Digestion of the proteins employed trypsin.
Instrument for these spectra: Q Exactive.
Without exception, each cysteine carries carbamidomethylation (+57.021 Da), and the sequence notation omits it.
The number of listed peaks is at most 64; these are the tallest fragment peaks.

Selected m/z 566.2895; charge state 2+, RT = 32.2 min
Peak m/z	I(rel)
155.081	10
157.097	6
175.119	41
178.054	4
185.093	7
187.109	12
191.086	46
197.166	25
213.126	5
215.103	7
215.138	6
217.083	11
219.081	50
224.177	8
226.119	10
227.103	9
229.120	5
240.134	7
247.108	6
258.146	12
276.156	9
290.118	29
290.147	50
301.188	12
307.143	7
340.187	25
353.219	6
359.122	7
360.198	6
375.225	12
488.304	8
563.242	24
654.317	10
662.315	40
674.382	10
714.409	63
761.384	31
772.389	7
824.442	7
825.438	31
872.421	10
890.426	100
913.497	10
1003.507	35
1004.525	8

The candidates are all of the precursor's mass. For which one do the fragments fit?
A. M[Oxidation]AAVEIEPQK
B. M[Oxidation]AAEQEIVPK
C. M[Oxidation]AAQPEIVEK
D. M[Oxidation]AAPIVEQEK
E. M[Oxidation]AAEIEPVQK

Best fit: C
How many b and y ions does each candidate match? 3 for A, 3 for B, 7 for C, 4 for D and 3 for E.

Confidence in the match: 99%
Ion assignments: 276.156 is y2 | 375.225 is y3 | 488.304 is y4 | 714.409 is y6 | 913.497 is y8 | 219.081 is b2 | 290.118 is b3 | 258.146 is y2-H2O | 825.438 is y7-NH3 | 155.081 is b2-CH4SO | 226.119 is b3-CH4SO | 191.086 is a2 | 340.187 is internal PEI